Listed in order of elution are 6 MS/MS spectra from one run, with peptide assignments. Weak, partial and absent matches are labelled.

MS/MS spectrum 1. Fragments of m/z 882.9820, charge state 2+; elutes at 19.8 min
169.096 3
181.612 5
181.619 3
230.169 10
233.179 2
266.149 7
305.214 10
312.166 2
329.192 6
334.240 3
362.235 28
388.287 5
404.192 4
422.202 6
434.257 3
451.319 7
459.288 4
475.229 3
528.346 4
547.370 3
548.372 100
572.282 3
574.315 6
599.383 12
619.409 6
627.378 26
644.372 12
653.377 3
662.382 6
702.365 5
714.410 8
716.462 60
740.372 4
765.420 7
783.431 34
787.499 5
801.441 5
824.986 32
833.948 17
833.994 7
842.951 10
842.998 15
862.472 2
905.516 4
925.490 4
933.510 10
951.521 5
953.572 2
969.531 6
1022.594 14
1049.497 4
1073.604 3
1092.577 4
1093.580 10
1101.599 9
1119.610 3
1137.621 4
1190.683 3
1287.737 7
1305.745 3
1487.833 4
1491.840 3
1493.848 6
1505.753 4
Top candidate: [TMTpro]-GPPASS[Phospho]PAPAPK[TMTpro], 99%
Modifications: a TMTpro tag on the N-terminus, phosphorylation on S6 and a TMTpro tag on K12
Formula: C64[13C]14H128N15[15N]4O24P
Share of listed intensity explained: 57%
Protein match: Zyxin (ZYX, Q15942)
Protein positions: 254-265
Observed mass: 1763.949 Da
Interpreted peaks:
169.096 3 int(PA)
181.612 5 unknown
181.619 3 unknown
230.169 10 unknown
233.179 2 unknown
266.149 7 int(PPA)
305.214 10 tag ion
312.166 2 unknown
329.192 6 unknown
334.240 3 a1
362.235 28 b1
388.287 5 unknown
404.192 4 unknown
422.202 6 unknown
434.257 3 unknown
451.319 7 y1
459.288 4 b2
475.229 3 unknown
528.346 4 a3
547.370 3 unknown
548.372 100 y2
572.282 3 unknown
574.315 6 unknown
599.383 12 a4
619.409 6 y3
627.378 26 b4
644.372 12 unknown
653.377 3 y11-H3PO4^2
662.382 6 unknown
702.365 5 y11^2
714.410 8 b5
716.462 60 y4
740.372 4 unknown
765.420 7 unknown
783.431 34 b6-H3PO4
787.499 5 y5
801.441 5 unknown
824.986 32 unknown
833.948 17 unknown
833.994 7 p-H3PO4^2
842.951 10 unknown
842.998 15 unknown
862.472 2 unknown
905.516 4 unknown
925.490 4 unknown
933.510 10 unknown
951.521 5 b8-H3PO4
953.572 2 y7-H3PO4
969.531 6 unknown
1022.594 14 unknown
1049.497 4 b8
1073.604 3 unknown
1092.577 4 unknown
1093.580 10 unknown
1101.599 9 unknown
1119.610 3 b10-H3PO4
1137.621 4 unknown
1190.683 3 unknown
1287.737 7 unknown
1305.745 3 y11-H3PO4
1487.833 4 unknown
1491.840 3 unknown
1493.848 6 unknown
1505.753 4 unknown

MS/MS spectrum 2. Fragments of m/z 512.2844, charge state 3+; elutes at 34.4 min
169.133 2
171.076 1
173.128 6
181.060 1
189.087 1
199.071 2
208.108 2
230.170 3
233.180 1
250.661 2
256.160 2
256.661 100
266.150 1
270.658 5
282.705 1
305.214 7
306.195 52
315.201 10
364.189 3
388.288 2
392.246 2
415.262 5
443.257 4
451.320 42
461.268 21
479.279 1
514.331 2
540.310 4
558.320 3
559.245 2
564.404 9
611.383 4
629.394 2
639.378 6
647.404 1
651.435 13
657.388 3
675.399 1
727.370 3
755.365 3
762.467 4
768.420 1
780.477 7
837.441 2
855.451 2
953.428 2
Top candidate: [TMTpro]-SS[Phospho]PVESLK[TMTpro], 98%
Modifications: a TMTpro tag on the N-terminus, phosphorylation on S2 and a TMTpro tag on K8
Formula: C52[13C]14H114N11[15N]4O23P
Share of listed intensity explained: 34%
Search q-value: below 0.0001
Protein match: Eukaryotic translation initiation factor 4E transporter (EIF4ENIF1, Q9NRA8)
Protein positions: 77-84
Observed mass: 1533.831 Da
Interpreted peaks:
169.133 2 unknown
171.076 1 unknown
173.128 6 unknown
181.060 1 unknown
189.087 1 unknown
199.071 2 unknown
208.108 2 unknown
230.170 3 unknown
233.180 1 unknown
250.661 2 unknown
256.160 2 unknown
256.661 100 unknown
266.150 1 unknown
270.658 5 unknown
282.705 1 y2^2
305.214 7 tag ion
306.195 52 unknown
315.201 10 unknown
364.189 3 unknown
388.288 2 unknown
392.246 2 b1
415.262 5 unknown
443.257 4 unknown
451.320 42 y1
461.268 21 b2-H3PO4
479.279 1 unknown
514.331 2 unknown
540.310 4 unknown
558.320 3 b3-H3PO4
559.245 2 b2
564.404 9 y2
611.383 4 unknown
629.394 2 unknown
639.378 6 unknown
647.404 1 unknown
651.435 13 y3
657.388 3 b4-H3PO4
675.399 1 unknown
727.370 3 a4
755.365 3 b4
762.467 4 y4-H2O
768.420 1 unknown
780.477 7 y4
837.441 2 unknown
855.451 2 unknown
953.428 2 b6-H2O

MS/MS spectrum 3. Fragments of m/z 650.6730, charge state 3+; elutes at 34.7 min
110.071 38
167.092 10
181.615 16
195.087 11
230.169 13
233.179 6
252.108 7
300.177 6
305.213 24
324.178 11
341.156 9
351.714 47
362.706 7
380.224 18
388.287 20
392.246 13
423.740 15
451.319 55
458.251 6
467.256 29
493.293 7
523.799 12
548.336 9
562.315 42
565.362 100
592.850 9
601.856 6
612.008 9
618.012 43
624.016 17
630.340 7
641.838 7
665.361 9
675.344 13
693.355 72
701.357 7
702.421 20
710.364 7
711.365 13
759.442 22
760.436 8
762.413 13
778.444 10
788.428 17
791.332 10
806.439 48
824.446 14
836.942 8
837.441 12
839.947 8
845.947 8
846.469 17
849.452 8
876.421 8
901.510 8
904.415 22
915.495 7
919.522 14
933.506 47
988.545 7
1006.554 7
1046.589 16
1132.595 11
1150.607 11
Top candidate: [TMTpro]-STS[Phospho]MLISSGHNK[TMTpro], 98%
Modifications: a TMTpro tag on the N-terminus, phosphorylation on S3 and a TMTpro tag on K12
Formula: C67[13C]14H139N18[15N]4O28PS
Share of listed intensity explained: 72%
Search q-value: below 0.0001
Protein match: DmX-like protein 1 (DMXL1, Q9Y485)
Protein positions: 572-583
Observed mass: 1948.997 Da
Interpreted peaks:
110.071 38 imm H
167.092 10 int(GH-CO)
181.615 16 unknown
195.087 11 int(GH)
230.169 13 unknown
233.179 6 unknown
252.108 7 int(HN)
300.177 6 unknown
305.213 24 tag ion
324.178 11 unknown
341.156 9 unknown
351.714 47 y3^2
362.706 7 unknown
380.224 18 y4^2
388.287 20 unknown
392.246 13 b1
423.740 15 y5^2
451.319 55 y1
458.251 6 y6-H2O^2
467.256 29 y6^2
493.293 7 b2
523.799 12 y7^2
548.336 9 y2-NH3
562.315 42 b3-H3PO4
565.362 100 y2
592.850 9 unknown
601.856 6 unknown
612.008 9 unknown
618.012 43 p-H3PO4^3
624.016 17 unknown
630.340 7 unknown
641.838 7 unknown
665.361 9 unknown
675.344 13 unknown
693.355 72 b4-H3PO4
701.357 7 b11-H3PO4^2
702.421 20 y3
710.364 7 unknown
711.365 13 unknown
759.442 22 y4
760.436 8 unknown
762.413 13 unknown
778.444 10 unknown
788.428 17 unknown
791.332 10 b4
806.439 48 b5-H3PO4
824.446 14 unknown
836.942 8 unknown
837.441 12 unknown
839.947 8 unknown
845.947 8 unknown
846.469 17 y5
849.452 8 unknown
876.421 8 a5
901.510 8 unknown
904.415 22 b5
915.495 7 y6-H2O
919.522 14 b6-H3PO4
933.506 47 y6
988.545 7 unknown
1006.554 7 b7-H3PO4
1046.589 16 y7
1132.595 11 unknown
1150.607 11 b9-H3PO4

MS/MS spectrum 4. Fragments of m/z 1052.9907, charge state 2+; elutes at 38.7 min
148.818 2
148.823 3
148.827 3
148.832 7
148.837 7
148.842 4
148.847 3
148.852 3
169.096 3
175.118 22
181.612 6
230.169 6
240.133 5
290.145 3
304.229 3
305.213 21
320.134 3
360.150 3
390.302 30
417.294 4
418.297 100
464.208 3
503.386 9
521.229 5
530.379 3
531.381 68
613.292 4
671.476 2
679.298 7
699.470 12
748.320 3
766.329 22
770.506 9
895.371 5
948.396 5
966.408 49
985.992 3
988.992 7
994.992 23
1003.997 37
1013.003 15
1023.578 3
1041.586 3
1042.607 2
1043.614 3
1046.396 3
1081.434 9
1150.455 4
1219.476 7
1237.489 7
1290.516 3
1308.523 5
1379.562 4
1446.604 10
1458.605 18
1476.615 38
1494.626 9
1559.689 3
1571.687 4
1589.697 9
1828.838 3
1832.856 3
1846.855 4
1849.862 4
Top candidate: [TMTpro]-LLPAASS[Phospho]DAESGTGSSDR, 65% / [TMTpro]-LLPAAS[Phospho]SDAESGTGSSDR, 30%
Protein match: Microtubule cross-linking factor 1 (MTCL1, Q9Y4B5)
Protein positions: 226-243
Observed mass: 2103.967 Da
Interpreted peaks, assuming the first:
148.818 2 unknown
148.823 3 unknown
148.827 3 unknown
148.832 7 unknown
148.837 7 unknown
148.842 4 unknown
148.847 3 unknown
148.852 3 unknown
169.096 3 int(PA)
175.118 22 y1
181.612 6 unknown
230.169 6 unknown
240.133 5 int(PAA)
290.145 3 y2
304.229 3 unknown
305.213 21 tag ion
320.134 3 unknown
360.150 3 y3-NH3
390.302 30 a1
417.294 4 unknown
418.297 100 b1
464.208 3 y4
503.386 9 a2
521.229 5 y5
530.379 3 unknown
531.381 68 b2
613.292 4 unknown
671.476 2 a4
679.298 7 y7
699.470 12 b4
748.320 3 y8-H2O
766.329 22 y8
770.506 9 b5
895.371 5 y9
948.396 5 y10-H2O
966.408 49 y10
985.992 3 unknown
988.992 7 unknown
994.992 23 unknown
1003.997 37 p-H3PO4^2
1013.003 15 unknown
1023.578 3 unknown
1041.586 3 b8-H3PO4
1042.607 2 unknown
1043.614 3 unknown
1046.396 3 unknown
1081.434 9 y11
1150.455 4 y12-H3PO4
1219.476 7 unknown
1237.489 7 y13-H3PO4
1290.516 3 unknown
1308.523 5 y14-H3PO4
1379.562 4 y15-H3PO4
1446.604 10 unknown
1458.605 18 unknown
1476.615 38 y16-H3PO4
1494.626 9 unknown
1559.689 3 unknown
1571.687 4 unknown
1589.697 9 y17-H3PO4
1828.838 3 unknown
1832.856 3 unknown
1846.855 4 unknown
1849.862 4 unknown

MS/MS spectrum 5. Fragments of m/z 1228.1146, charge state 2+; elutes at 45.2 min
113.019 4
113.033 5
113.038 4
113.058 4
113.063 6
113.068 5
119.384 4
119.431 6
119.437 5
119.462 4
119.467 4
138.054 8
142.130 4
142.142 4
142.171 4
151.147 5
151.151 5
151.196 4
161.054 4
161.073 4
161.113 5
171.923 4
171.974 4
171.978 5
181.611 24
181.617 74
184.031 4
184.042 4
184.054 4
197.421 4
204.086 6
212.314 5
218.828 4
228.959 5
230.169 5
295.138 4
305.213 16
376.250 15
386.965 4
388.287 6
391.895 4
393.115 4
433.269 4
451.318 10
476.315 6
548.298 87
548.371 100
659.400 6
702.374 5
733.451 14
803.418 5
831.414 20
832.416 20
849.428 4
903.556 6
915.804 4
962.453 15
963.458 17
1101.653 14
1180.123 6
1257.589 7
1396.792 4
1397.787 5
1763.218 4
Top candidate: [TMTpro]-AGDPGEMPQS[Phospho]PTGLGQPK[TMTpro], 99%
Modifications: a TMTpro tag on the N-terminus, phosphorylation on S10 and a TMTpro tag on K18
Formula: C90[13C]14H170N23[15N]4O36PS
Share of listed intensity explained: 54%
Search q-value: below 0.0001
Protein match: Bromodomain adjacent to zinc finger domain protein 2A (BAZ2A, Q9UIF9)
Protein positions: 1388-1405
Observed mass: 2454.215 Da
Interpreted peaks:
113.019 4 unknown
113.033 5 unknown
113.038 4 unknown
113.058 4 unknown
113.063 6 unknown
113.068 5 unknown
119.384 4 unknown
119.431 6 unknown
119.437 5 unknown
119.462 4 unknown
119.467 4 unknown
138.054 8 unknown
142.130 4 unknown
142.142 4 unknown
142.171 4 unknown
151.147 5 unknown
151.151 5 unknown
151.196 4 unknown
161.054 4 unknown
161.073 4 unknown
161.113 5 unknown
171.923 4 unknown
171.974 4 unknown
171.978 5 unknown
181.611 24 unknown
181.617 74 unknown
184.031 4 unknown
184.042 4 unknown
184.054 4 unknown
197.421 4 unknown
204.086 6 unknown
212.314 5 unknown
218.828 4 unknown
228.959 5 unknown
230.169 5 unknown
295.138 4 unknown
305.213 16 tag ion
376.250 15 b1
386.965 4 unknown
388.287 6 unknown
391.895 4 unknown
393.115 4 int(PQS[Phospho])
433.269 4 b2
451.318 10 y1
476.315 6 unknown
548.298 87 b3
548.371 100 y2
659.400 6 y3-NH3
702.374 5 b5
733.451 14 y4
803.418 5 a6
831.414 20 b6
832.416 20 b6 iso1
849.428 4 unknown
903.556 6 y6
915.804 4 unknown
962.453 15 b7
963.458 17 b7 iso1
1101.653 14 y8
1180.123 6 unknown
1257.589 7 unknown
1396.792 4 unknown
1397.787 5 unknown
1763.218 4 unknown

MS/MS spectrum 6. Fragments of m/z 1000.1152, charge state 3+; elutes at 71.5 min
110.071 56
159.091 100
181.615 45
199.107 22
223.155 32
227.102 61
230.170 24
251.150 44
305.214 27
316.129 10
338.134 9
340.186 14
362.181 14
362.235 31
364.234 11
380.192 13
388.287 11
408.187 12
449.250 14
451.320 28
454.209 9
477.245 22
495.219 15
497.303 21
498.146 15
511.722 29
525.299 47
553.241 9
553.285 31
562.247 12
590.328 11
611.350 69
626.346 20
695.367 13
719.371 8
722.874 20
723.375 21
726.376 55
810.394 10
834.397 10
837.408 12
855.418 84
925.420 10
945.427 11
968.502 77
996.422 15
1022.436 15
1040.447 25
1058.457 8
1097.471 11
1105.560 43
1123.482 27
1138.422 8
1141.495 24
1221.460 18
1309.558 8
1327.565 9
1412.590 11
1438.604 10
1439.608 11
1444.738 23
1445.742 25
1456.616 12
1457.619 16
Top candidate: [TMTpro]-GYTS[Phospho]DDDTWEPEIHLEDC[Carbamidomethyl]K[TMTpro], 98%
Modifications: a TMTpro tag on the N-terminus, phosphorylation on S4, carbamidomethylation on C18 and a TMTpro tag on K19
Formula: C114[13C]14H191N26[15N]4O48PS
Share of listed intensity explained: 79%
Protein match: M-phase phosphoprotein 8 (MPHOSPH8, Q99549)
Protein positions: 82-100
Observed mass: 2997.324 Da
Interpreted peaks:
110.071 56 imm H
159.091 100 imm W
181.615 45 unknown
199.107 22 int(EP-CO)
223.155 32 int(IH-CO)
227.102 61 int(EP)
230.170 24 unknown
251.150 44 int(IH)
305.214 27 tag ion
316.129 10 int(WE)
338.134 9 unknown
340.186 14 int(PEI)
362.181 14 int(EIH-H2O)
362.235 31 b1
364.234 11 int(IHL)
380.192 13 int(EIH)
388.287 11 unknown
408.187 12 unknown
449.250 14 unknown
451.320 28 y1
454.209 9 unknown
477.245 22 int(PEIH)
495.219 15 int(HLED)
497.303 21 a2
498.146 15 unknown
511.722 29 unknown
525.299 47 b2
553.241 9 unknown
553.285 31 y6^2
562.247 12 unknown
590.328 11 int(PEIHL)
611.350 69 y2
626.346 20 b3
695.367 13 b4-H3PO4
719.371 8 int(PEIHLE)
722.874 20 y9^2
723.375 21 y9^2 iso1
726.376 55 y3
810.394 10 b5-H3PO4
834.397 10 unknown
837.408 12 y4-H2O
855.418 84 y4
925.420 10 b6-H3PO4
945.427 11 unknown
968.502 77 y5
996.422 15 unknown
1022.436 15 unknown
1040.447 25 b7-H3PO4
1058.457 8 unknown
1097.471 11 unknown
1105.560 43 y6
1123.482 27 unknown
1138.422 8 b7
1141.495 24 b8-H3PO4
1221.460 18 b8-H2O
1309.558 8 unknown
1327.565 9 b9-H3PO4
1412.590 11 unknown
1438.604 10 unknown
1439.608 11 unknown
1444.738 23 y9
1445.742 25 y9 iso1
1456.616 12 b10-H3PO4
1457.619 16 b10-H3PO4 iso1

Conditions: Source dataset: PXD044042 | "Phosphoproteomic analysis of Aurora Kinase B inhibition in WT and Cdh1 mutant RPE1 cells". The sample material stems from Homo sapiens. The sample: strain: RPE1; material: cells; tmt mix: wild type and Cdh1 mutant, barasertib and untreated. The proteins underwent trypsin digestion. The instrument in this experiment was Orbitrap Eclipse; ions were fragmented by HCD.